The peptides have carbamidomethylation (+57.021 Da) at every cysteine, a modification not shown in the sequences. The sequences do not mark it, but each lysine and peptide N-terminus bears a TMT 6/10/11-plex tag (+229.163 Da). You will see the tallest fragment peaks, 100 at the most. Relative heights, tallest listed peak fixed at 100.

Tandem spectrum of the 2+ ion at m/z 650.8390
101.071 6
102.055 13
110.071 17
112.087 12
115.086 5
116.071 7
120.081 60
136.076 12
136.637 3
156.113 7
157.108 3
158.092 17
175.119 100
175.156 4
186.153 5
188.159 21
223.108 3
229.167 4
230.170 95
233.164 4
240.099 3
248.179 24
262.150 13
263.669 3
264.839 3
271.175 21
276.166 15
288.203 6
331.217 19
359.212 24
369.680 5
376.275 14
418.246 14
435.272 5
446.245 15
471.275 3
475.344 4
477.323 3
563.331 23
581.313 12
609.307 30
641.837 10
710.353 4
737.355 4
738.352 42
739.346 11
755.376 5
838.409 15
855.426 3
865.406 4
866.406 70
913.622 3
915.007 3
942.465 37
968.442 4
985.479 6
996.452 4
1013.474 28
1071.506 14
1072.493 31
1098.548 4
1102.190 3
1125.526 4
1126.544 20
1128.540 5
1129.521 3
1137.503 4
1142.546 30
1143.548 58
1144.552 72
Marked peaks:
* 175.119 = y(1) +R
* 288.203 = y(2) +L
* 435.272 = y(3) +F
* 563.331 = y(4) +Q
* 855.426 = y(6) +YE
* 942.465 = y(7) +S
* 359.212 = b(1) +E
* 446.245 = b(2) +S
* 609.307 = b(3) +Y
* 738.352 = b(4) +E
* 866.406 = b(5) +Q
* 1013.474 = b(6) +F
* 157.108 = y(1)-H2O
* 158.092 = y(1)-NH3
* 271.175 = y(2)-NH3
* 838.409 = y(6)-NH3
* 996.452 = b(6)-NH3
* 331.217 = a(1)
* 418.246 = a(2)
* 581.313 = a(3)
* 710.353 = a(4)
* 985.479 = a(6)
* 641.837 = prec-H2O²⁺
* 101.071 = imm(Q)
* 102.055 = imm(E)
* 112.087 = imm(R-NH3)
* 120.081 = imm(F)
* 136.076 = imm(Y)
* 230.170 = whole tag
Best hit: ESYEQFLR - 0.99
Monoisotopic mass: 1299.6662 Da | Precursor mass error: -2.1 ppm | Bond coverage: 7 of 7 | Protein: DNA-directed RNA polymerase subunit beta (rpoB, A0A5P6N7W0)

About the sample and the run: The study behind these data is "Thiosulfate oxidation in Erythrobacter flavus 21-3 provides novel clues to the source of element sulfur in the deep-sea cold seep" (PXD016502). Species of origin: Qipengyuania flava. Recorded for this sample: strain: 21-3; genome: CP032228; material: cells; genotype: wild type; medium: 2216E marine broth in artificial seawater. Cleaved with trypsin. Mass spectrometer Q Exactive Plus, fragmentation HCD.